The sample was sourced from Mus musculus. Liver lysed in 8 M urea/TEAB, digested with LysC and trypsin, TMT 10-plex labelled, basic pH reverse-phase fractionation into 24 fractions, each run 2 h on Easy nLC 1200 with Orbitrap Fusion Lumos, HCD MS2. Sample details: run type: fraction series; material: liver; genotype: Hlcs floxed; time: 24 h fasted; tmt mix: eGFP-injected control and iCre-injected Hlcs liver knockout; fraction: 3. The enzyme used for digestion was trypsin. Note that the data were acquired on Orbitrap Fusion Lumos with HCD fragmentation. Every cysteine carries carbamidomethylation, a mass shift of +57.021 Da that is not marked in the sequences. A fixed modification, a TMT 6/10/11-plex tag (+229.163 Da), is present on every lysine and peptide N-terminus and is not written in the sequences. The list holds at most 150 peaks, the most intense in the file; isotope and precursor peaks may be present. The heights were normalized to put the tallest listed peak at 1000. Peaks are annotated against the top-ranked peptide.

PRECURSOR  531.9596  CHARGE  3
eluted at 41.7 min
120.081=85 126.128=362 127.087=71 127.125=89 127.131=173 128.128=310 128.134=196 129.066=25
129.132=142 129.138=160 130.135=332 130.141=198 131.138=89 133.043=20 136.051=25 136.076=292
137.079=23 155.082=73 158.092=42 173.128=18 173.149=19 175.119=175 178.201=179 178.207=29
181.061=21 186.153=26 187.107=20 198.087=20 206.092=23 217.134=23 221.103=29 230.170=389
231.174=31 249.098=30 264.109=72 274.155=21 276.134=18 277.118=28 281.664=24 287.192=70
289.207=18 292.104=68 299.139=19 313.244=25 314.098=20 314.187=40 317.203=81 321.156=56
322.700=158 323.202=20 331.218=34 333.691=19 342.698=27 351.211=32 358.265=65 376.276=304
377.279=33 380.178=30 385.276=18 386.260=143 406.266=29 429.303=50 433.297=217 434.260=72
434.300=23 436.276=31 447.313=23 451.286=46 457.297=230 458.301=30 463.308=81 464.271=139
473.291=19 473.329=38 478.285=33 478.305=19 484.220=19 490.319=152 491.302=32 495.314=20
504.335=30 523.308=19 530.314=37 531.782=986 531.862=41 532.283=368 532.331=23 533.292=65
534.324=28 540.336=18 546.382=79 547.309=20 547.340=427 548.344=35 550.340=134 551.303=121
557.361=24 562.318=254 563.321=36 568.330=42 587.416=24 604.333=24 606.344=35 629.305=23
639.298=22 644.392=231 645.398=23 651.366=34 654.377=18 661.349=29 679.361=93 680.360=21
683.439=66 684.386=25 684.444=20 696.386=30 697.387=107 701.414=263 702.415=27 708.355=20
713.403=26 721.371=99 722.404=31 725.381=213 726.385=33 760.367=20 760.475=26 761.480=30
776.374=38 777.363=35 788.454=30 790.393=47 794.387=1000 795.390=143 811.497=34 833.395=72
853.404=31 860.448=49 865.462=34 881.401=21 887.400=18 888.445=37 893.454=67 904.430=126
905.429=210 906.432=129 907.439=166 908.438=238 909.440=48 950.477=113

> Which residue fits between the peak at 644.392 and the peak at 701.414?
Gap: 57.022 | Match: glycine (G) | Residue mass: 57.021

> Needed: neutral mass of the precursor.
The value is 1592.857 Da, the product of (m/z − 1.00728) and 3.

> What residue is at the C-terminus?
The residue is lysine (K).

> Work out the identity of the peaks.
{"376.276": "y1", "490.319": "y2", "547.340": "y3", "644.392": "y4", "322.700": "y4++", "701.414": "y5", "351.211": "y5++", "317.203": "b1", "464.271": "b2", "551.303": "b3", "679.361": "b4", "794.387": "b5", "893.454": "b6", "950.477": "b7", "358.265": "y1-H2O", "473.291": "y2-NH3", "530.314": "y3-NH3", "314.187": "y4-NH3++", "684.386": "y5-NH3", "342.698": "y5-NH3++", "661.349": "b4-H2O", "776.374": "b5-H2O", "777.363": "b5-NH3", "289.207": "a1", "436.276": "a2", "523.308": "a3", "651.366": "a4", "865.462": "a6", "120.081": "Imm-F", "230.170": "cleaved tag", "126.128": "tag reporter", "127.125": "tag reporter", "127.131": "tag reporter", "128.128": "tag reporter", "128.134": "tag reporter", "129.132": "tag reporter", "129.138": "tag reporter", "130.135": "tag reporter", "130.141": "tag reporter", "131.138": "tag reporter", "231.174": "cleaved tag M+1", "323.202": "y4++ M+1", "377.279": "y1 M+1", "548.344": "y3 M+1", "645.398": "y4 M+1", "680.360": "b4 M+1", "702.415": "y5 M+1", "795.390": "b5 M+1"}

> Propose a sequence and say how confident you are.
SFSQDVGPGNK, 0.99

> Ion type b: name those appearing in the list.
b1, b2, b3, b4, b5, b6 and b7.

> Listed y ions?
y1, y2, y3, y4 and y5.